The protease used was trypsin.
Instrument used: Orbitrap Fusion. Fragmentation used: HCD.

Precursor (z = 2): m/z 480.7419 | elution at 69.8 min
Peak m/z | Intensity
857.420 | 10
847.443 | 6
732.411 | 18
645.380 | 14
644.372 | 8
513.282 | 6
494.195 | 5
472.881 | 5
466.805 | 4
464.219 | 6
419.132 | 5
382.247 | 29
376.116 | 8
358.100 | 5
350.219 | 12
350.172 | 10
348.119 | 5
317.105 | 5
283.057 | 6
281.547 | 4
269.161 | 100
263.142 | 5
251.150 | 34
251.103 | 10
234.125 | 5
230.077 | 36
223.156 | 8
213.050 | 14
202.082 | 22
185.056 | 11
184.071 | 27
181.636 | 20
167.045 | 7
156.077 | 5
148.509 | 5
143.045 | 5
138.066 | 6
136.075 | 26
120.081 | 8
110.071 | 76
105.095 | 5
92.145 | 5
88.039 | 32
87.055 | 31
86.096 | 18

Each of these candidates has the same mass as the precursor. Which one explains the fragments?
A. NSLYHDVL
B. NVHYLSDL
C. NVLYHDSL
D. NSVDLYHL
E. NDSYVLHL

Answer: E

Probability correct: 90%
Annotated peaks:
269.161 → y2
110.071 → immonium H
230.077 → b2
251.150 → y2-H2O
88.039 → immonium D
87.055 → a1
382.247 → y3
136.075 → immonium Y
202.082 → a2
86.096 → immonium L/I
213.050 → b2-NH3
350.219 → int VLH
350.172 → int SYV
251.103 → int SY
644.372 → y5
513.282 → int YVLH
317.105 → b3